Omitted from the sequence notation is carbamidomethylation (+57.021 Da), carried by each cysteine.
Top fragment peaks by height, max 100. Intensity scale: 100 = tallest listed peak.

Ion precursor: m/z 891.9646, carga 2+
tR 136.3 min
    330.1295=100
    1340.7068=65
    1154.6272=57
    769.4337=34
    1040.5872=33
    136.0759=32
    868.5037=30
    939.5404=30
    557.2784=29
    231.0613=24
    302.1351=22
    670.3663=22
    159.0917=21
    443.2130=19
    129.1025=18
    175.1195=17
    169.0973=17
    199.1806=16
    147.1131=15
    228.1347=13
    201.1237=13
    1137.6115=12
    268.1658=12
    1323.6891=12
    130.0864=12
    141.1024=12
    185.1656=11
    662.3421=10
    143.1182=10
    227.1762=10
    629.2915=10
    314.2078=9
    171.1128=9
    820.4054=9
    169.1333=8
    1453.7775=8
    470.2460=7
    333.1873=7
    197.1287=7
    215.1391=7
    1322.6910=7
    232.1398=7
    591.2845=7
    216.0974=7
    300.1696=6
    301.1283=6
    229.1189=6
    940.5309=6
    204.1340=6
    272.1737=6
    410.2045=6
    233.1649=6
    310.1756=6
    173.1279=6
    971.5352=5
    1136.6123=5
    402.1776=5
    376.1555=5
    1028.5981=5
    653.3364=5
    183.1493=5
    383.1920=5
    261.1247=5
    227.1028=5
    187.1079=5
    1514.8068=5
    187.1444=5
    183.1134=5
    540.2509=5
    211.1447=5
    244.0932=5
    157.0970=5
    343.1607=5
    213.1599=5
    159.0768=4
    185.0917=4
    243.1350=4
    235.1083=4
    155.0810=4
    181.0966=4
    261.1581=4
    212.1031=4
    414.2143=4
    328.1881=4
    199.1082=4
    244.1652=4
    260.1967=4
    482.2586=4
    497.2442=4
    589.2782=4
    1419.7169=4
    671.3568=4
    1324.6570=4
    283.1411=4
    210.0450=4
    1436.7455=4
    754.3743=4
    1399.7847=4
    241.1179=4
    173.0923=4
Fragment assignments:
mz,ion
175.1195,y1
232.1398,y2
333.1873,y3
470.2460,y4
557.2784,y5
670.3663,y6
769.4337,y7
868.5037,y8
939.5404,y9
1040.5872,y10
1154.6272,y11
1340.7068,y12
1453.7775,y13
231.0613,b2
330.1295,b3
443.2130,b4
629.2915,b5
540.2509,y5-NH3
653.3364,y6-NH3
1136.6123,y11-H2O
1137.6115,y11-NH3
1322.6910,y12-H2O
1323.6891,y12-NH3
662.3421,y12-NH3++
1436.7455,y13-NH3
302.1351,a3
143.1182,int AV-CO
155.0810,int TA-H2O
159.0768,int TG
171.1128,int AV
173.0923,int TA
173.1279,int IS-CO
183.1134,int IS-H2O
185.1656,int VI-CO
201.1237,int IS
213.1599,int VI
216.0974,int NT
272.1737,int IW-CO
300.1696,int IW
301.1283,int WN
328.1881,int DVI
402.1776,int WNT
414.2143,int IWN
159.0917,immonium W
Peptide matches:
* DDVIWNTAVVISHTGR [99%]
Mods: none
Formula: C78H123N23O25
Precursor mass error: +4.8 ppm
Matched intensity: 65%
Bonds covered: 14 of 15
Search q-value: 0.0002
From protein: Beta-ureidopropionase (upb-1, Q19437)
Protein positions: 176-191
Taxon: Caenorhabditis elegans
Residues whose order the peaks leave open: none

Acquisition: Species in the dataset: Caenorhabditis elegans and Homo sapiens. Digested with trypsin. How were the spectra acquired? On Q Exactive HF, using HCD.